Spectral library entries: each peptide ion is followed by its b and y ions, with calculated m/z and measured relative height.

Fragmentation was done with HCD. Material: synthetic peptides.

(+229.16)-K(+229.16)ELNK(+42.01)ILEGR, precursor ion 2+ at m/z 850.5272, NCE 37
    x=175.12 y=27 <y1>
    x=232.14 y=77 <y2>
    x=361.18 y=12 <y3>
    x=474.27 y=13 <y4>
    x=557.36 y=100 <b5^2+>
    x=587.35 y=6 <y5>
    x=587.43 y=30 <b1>
    x=613.90 y=36 <b6^2+>
    x=670.44 y=16 <b7^2+>
    x=716.47 y=16 <b2>
    x=734.96 y=11 <b8^2+>
    x=757.46 y=10 <y6>
    x=829.55 y=7 <b3>
    x=943.60 y=18 <b4>
    x=984.58 y=22 <y8>
    x=1226.79 y=8 <b6>
    x=1339.87 y=3 <b7>
    x=1468.91 y=3 <b8>
    x=1525.94 y=11 <b9>

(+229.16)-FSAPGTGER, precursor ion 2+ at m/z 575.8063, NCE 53
    x=175.12 y=100 <y1>
    x=304.16 y=6 <y2>
    x=361.18 y=9 <y3>
    x=377.24 y=60 <b1>
    x=462.23 y=5 <y4>
    x=464.27 y=89 <b2>
    x=519.25 y=6 <y5>
    x=535.31 y=66 <b3>
    x=616.30 y=17 <y6>
    x=632.36 y=3 <b4>
    x=687.34 y=4 <y7>
    x=689.38 y=12 <b5>
    x=774.37 y=6 <y8>
    x=790.43 y=2 <b6>

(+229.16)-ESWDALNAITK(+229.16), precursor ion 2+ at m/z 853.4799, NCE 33
    x=359.21 y=68 <b1>
    x=376.28 y=68 <y1>
    x=446.24 y=40 <b2>
    x=477.32 y=94 <y2>
    x=590.41 y=32 <y3>
    x=632.32 y=18 <b3>
    x=661.44 y=26 <y4>
    x=747.35 y=100 <b4>
    x=775.49 y=37 <y5>
    x=818.39 y=37 <b5>
    x=888.57 y=17 <y6>
    x=931.47 y=25 <b6>
    x=959.61 y=45 <y7>
    x=1045.52 y=20 <b7>
    x=1074.64 y=14 <y8>
    x=1116.55 y=25 <b8>
    x=1229.64 y=17 <b9>
    x=1260.71 y=7 <y9>
    x=1330.68 y=6 <b10>
    x=1347.75 y=11 <y10>

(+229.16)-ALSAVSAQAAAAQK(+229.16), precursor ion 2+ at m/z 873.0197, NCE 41
    x=301.21 y=100 <b1>
    x=376.28 y=49 <y1>
    x=414.29 y=56 <b2>
    x=501.32 y=84 <b3>
    x=504.33 y=32 <y2>
    x=572.36 y=82 <b4>
    x=575.37 y=33 <y3>
    x=646.41 y=24 <y4>
    x=671.43 y=47 <b5>
    x=717.45 y=18 <y5>
    x=758.46 y=32 <b6>
    x=788.48 y=14 <y6>
    x=829.50 y=14 <b7>
    x=916.54 y=5 <y7>
    x=957.56 y=16 <b8>
    x=987.58 y=4 <y8>
    x=1028.59 y=11 <b9>
    x=1074.61 y=7 <y9>
    x=1099.63 y=8 <b10>
    x=1170.67 y=3 <b11>
    x=1173.68 y=2 <y10>
    x=1241.71 y=1 <b12>
    x=1244.72 y=1 <y11>
    x=1331.75 y=1 <y12>

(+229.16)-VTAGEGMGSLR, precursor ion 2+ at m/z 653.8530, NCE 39
    x=175.12 y=100 <y1>
    x=288.20 y=8 <y2>
    x=329.24 y=71 <b1>
    x=430.29 y=26 <b2>
    x=501.32 y=30 <b3>
    x=558.34 y=11 <b4>
    x=620.32 y=57 <y6>
    x=687.39 y=27 <b5>
    x=744.41 y=46 <b6>
    x=806.38 y=19 <y8>
    x=875.45 y=16 <b7>
    x=877.42 y=27 <y9>
    x=932.47 y=24 <b8>
    x=978.47 y=73 <y10>
    x=1019.50 y=21 <b9>

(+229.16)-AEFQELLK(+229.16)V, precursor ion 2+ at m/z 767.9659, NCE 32
    x=301.21 y=30 <b1>
    x=430.25 y=48 <b2>
    x=475.34 y=41 <y2>
    x=577.32 y=24 <b3>
    x=588.43 y=25 <y3>
    x=701.51 y=28 <y4>
    x=705.38 y=23 <b4>
    x=709.43 y=100 <b8^2+>
    x=830.55 y=18 <y5>
    x=834.42 y=34 <b5>
    x=947.50 y=30 <b6>
    x=958.61 y=10 <y6>
    x=1060.59 y=20 <b7>
    x=1105.68 y=19 <y7>
    x=1234.72 y=14 <y8>

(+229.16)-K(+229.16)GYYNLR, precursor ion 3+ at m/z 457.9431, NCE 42
    x=175.12 y=100 <y1>
    x=288.20 y=12 <y2>
    x=294.22 y=12 <b1^2+>
    x=322.73 y=24 <b2^2+>
    x=402.25 y=10 <y3>
    x=404.26 y=92 <b3^2+>
    x=485.79 y=50 <b4^2+>
    x=542.81 y=62 <b5^2+>
    x=565.31 y=16 <y4>
    x=644.45 y=3 <b2>
    x=728.37 y=8 <y5>
    x=785.39 y=32 <y6>

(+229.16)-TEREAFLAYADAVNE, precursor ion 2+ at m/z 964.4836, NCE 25
    x=148.06 y=2 <y1>
    x=262.10 y=23 <y2>
    x=331.22 y=2 <b1>
    x=361.17 y=6 <y3>
    x=432.21 y=3 <y4>
    x=460.26 y=3 <b2>
    x=538.80 y=2 <b7^2+>
    x=547.24 y=2 <y5>
    x=574.32 y=5 <b8^2+>
    x=618.27 y=4 <y6>
    x=655.85 y=9 <b9^2+>
    x=691.37 y=11 <b10^2+>
    x=745.40 y=2 <b4>
    x=748.88 y=100 <b11^2+>
    x=781.34 y=4 <y7>
    x=784.40 y=71 <b12^2+>
    x=816.44 y=3 <b5>
    x=833.94 y=78 <b13^2+>
    x=852.37 y=2 <y8>
    x=890.96 y=42 <b14^2+>
    x=1076.59 y=4 <b7>
    x=1147.63 y=5 <b8>
    x=1310.69 y=3 <b9>
    x=1381.73 y=2 <b10>

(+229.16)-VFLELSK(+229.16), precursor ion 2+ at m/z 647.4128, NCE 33
    x=329.24 y=100 <b1>
    x=376.28 y=32 <y1>
    x=463.31 y=35 <y2>
    x=476.31 y=50 <b2>
    x=576.39 y=65 <y3>
    x=589.39 y=35 <b3>
    x=705.43 y=54 <y4>
    x=718.43 y=53 <b4>
    x=818.52 y=28 <y5>
    x=831.52 y=15 <b5>
    x=918.55 y=9 <b6>
    x=965.59 y=64 <y6>

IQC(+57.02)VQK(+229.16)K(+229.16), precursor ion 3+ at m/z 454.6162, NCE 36
    x=242.15 y=19 <b2>
    x=367.27 y=13 <y2^2+>
    x=376.28 y=42 <y1>
    x=402.18 y=4 <b3>
    x=431.30 y=50 <y3^2+>
    x=480.83 y=46 <y4^2+>
    x=560.85 y=100 <y5^2+>
    x=624.88 y=11 <y6^2+>

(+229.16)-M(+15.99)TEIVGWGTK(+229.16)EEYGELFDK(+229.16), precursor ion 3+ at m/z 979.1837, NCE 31
    x=376.28 y=100 <y1>
    x=638.37 y=17 <y3>
    x=751.46 y=17 <y4>
    x=918.48 y=17 <b12^2+>
    x=937.52 y=50 <y6>
    x=1059.05 y=50 <y14^2+>
    x=1100.58 y=17 <y7>
    x=1108.59 y=33 <y15^2+>
    x=1165.13 y=17 <y16^2+>
    x=1229.65 y=50 <y17^2+>
    x=1280.17 y=33 <y18^2+>
    x=1280.64 y=67 <b18^2+>